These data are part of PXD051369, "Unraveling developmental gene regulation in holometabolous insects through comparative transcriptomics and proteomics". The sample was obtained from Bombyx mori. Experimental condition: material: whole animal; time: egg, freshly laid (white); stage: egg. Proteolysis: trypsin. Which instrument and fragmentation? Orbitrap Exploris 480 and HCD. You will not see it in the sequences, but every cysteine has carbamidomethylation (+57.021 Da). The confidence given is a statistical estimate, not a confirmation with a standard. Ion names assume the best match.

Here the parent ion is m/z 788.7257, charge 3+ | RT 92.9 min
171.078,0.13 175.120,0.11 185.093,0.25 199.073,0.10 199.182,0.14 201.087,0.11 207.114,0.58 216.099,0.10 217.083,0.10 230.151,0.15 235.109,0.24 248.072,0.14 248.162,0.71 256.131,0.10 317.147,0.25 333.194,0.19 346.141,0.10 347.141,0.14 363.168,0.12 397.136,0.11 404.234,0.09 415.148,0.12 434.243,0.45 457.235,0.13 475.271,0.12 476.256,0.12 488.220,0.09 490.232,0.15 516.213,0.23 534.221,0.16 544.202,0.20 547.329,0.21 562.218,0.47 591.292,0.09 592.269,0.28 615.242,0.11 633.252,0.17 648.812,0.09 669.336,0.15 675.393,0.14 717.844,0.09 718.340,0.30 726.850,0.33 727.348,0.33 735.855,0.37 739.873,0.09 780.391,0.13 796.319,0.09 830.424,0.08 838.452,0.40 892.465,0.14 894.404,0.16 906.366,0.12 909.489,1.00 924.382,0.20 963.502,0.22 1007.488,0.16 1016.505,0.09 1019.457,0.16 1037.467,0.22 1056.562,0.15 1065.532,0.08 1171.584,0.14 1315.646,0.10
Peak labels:
mz,ion
333.194,y2
404.234,y3
475.271,y4
963.502,y8
1315.646,y11
892.465,y15²⁺
1065.532,y18²⁺
235.109,b2
1007.488,b18-H2O²⁺
207.114,a2
Rank 1: AYSCVVQLQSHQPDYIAAWK
ID confidence: very likely, 90%
Formula: C107H158N28O31S
Monoisotopic mass: 2363.1369 Da
Intensity explained: 15%
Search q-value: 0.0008
Organism: Bombyx mori
Observed mass: 2363.155 Da
Order taken from the database: A1-Y2, S3-V5, V6-Q9, S10-Q12, P13-I16, W19-K20